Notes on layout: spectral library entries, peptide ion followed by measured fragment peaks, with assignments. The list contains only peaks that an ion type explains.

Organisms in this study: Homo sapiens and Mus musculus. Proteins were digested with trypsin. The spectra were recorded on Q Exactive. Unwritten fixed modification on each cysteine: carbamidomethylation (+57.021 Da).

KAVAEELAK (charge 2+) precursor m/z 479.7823
mz 72.081 intens 4 "immonium V"; mz 84.081 intens 100 "immonium K-NH3"
mz 86.097 intens 8 "immonium L/I"; mz 101.107 intens 8 "a1"
mz 129.102 intens 82 "y1-H2O"; mz 130.086 intens 8 "y1-NH3"
mz 147.113 intens 16 "y1"; mz 182.130 intens 2 "b2-H2O"
mz 183.113 intens 8 "b2-NH3"; mz 200.139 intens 9 "b2"
mz 218.150 intens 11 "y2"; mz 281.197 intens 3 "b3-H2O"
mz 282.181 intens 2 "b3-NH3"; mz 299.208 intens 3 "b3"
mz 330.130 intens 4 "AEE internal"; mz 331.235 intens 7 "y3"
mz 372.175 intens 2 "EEL internal"; mz 429.199 intens 3 "VAEE internal"
mz 443.212 intens 3 "AEEL internal"; mz 460.278 intens 4 "y4"
mz 470.773 intens 2 "parent-H2O++"; mz 471.268 intens 13 "parent-NH3++"
mz 589.320 intens 5 "y5"; mz 611.307 intens 2 "b6-NH3"
mz 628.330 intens 3 "b6"; mz 660.359 intens 13 "y6"
mz 741.412 intens 3 "b7"; mz 759.427 intens 17 "y7"
mz 812.446 intens 2 "b8"; mz 830.466 intens 19 "y8"
Chance of being right: 99%

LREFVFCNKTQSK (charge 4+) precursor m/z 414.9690
mz 120.081 intens 100 "immonium F"; mz 129.102 intens 43 "y1-H2O"
mz 130.086 intens 11 "y1-NH3"; mz 147.113 intens 13 "y1"
mz 234.145 intens 8 "y2"; mz 253.166 intens 15 "b2-NH3"
mz 371.241 intens 11 "a3"; mz 399.233 intens 27 "b3"
mz 433.214 intens 31 "y7++"; mz 463.250 intens 8 "y4"
mz 506.748 intens 27 "y8++"; mz 518.309 intens 30 "a4"
mz 546.303 intens 44 "b4"; mz 705.391 intens 8 "y6"
Chance of being right: 99%

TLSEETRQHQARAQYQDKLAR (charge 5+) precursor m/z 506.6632
mz 175.119 intens 24 "y1"; mz 187.144 intens 100 "a2"
mz 215.139 intens 16 "b2"; mz 244.170 intens 9 "y4++"
mz 359.239 intens 14 "y3"; mz 487.335 intens 13 "y4"
mz 503.268 intens 12 "parent-NH3^5"; mz 503.470 intens 6 "parent-NH3^5 isotope"
mz 602.356 intens 10 "y5"; mz 657.357 intens 19 "y16+++"
mz 660.371 intens 7 "y11++"; mz 700.363 intens 35 "y17+++"
mz 724.395 intens 10 "y12++"; mz 743.379 intens 17 "y18+++"
mz 743.715 intens 28 "y18+++ isotope"; mz 772.395 intens 16 "y19+++"
Chance of being right: 99%